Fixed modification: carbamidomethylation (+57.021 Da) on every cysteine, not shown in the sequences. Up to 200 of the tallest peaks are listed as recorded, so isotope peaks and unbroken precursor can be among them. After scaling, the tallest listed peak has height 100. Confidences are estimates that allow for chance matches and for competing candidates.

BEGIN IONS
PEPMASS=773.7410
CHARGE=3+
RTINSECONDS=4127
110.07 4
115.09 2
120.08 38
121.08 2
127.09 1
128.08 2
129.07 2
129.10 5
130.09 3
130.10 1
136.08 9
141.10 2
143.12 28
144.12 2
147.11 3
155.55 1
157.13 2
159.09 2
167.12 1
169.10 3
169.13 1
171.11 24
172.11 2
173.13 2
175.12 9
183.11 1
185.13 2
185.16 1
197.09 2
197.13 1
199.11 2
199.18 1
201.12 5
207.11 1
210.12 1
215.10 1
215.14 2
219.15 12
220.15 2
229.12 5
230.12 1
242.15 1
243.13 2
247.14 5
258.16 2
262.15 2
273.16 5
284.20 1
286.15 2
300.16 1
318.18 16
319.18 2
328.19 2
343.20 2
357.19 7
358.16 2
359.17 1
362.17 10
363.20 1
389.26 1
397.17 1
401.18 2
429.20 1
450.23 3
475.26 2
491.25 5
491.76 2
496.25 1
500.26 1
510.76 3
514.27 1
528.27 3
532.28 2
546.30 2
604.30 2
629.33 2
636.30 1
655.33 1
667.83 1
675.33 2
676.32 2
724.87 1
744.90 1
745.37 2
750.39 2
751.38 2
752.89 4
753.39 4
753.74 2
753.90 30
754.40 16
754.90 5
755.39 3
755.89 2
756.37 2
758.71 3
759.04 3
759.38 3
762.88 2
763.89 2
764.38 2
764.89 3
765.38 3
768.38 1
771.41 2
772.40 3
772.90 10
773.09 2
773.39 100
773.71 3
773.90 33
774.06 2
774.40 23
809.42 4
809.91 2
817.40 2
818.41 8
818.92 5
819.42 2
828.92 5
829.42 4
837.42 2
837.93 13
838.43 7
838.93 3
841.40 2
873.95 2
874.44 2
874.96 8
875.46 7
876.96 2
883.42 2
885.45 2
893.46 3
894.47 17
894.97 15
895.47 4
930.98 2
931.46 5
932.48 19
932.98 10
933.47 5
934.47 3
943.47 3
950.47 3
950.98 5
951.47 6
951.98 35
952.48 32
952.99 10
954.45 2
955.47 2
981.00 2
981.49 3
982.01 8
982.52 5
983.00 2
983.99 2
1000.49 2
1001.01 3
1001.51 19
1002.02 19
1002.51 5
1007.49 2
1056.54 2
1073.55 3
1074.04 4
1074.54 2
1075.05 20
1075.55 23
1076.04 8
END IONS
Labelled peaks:
m/z 175.12: y1 +R
m/z 510.76: y8^2
m/z 837.93: y14^2
m/z 894.47: y15^2 +L
m/z 951.98: y16^2 +D
m/z 1001.51: y17^2 +V
m/z 1075.05: y18^2 +F
m/z 171.11: b2 +AV
m/z 318.18: b3 +F
m/z 532.28: b5 +VD
m/z 764.89: y13-NH3^2
m/z 828.92: y14-H2O^2
m/z 943.47: y16-NH3^2
m/z 514.27: b5-H2O
m/z 143.12: a2
m/z 173.13: TV-CO internal
m/z 183.11: TV-H2O internal
m/z 199.11: PT internal
m/z 201.12: TV internal
m/z 215.10: VD internal
m/z 215.14: LE-CO internal
m/z 219.15: VF-CO internal
m/z 229.12: DL internal
m/z 243.13: LE internal
m/z 247.14: VF internal
m/z 328.19: VDL internal
m/z 362.17: FVD internal
m/z 475.26: FVDL internal
m/z 655.33: PTVIDE internal
m/z 120.08: Imm-F
m/z 136.08: Imm-Y
m/z 121.08: Imm-F isotope
m/z 144.12: a2 isotope
m/z 172.11: b2 isotope
m/z 220.15: VF-CO internal isotope
m/z 230.12: DL internal isotope
m/z 319.18: b3 isotope
m/z 829.42: y14-H2O^2 isotope
m/z 838.43: y14^2 isotope
m/z 838.93: y14^2 2nd isotope
m/z 894.97: y15^2 isotope
m/z 895.47: y15^2 2nd isotope
m/z 952.48: y16^2 isotope
m/z 952.99: y16^2 2nd isotope
m/z 1002.02: y17^2 isotope
m/z 1002.51: y17^2 2nd isotope
m/z 1075.55: y18^2 isotope
Sequence: AVFVDLEPTVIDEIRNGP(+15.99)YR (25%); AVFVDLEP(+15.99)TVIDEIRNGPYR (10%)
Precursor neutral mass: 2318.201 Da

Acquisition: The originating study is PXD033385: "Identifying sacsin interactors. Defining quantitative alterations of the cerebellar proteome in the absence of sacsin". Species listed for the study: Homo sapiens and Mus musculus. Sample details: strain: C57BL/6; material: cerebellum; genotype: Sacs knockout; extract: whole tissue lysate (8 M urea); method: Orbitrap Exploris 480. enzyme=trypsin. Method used for fragmentation: HCD.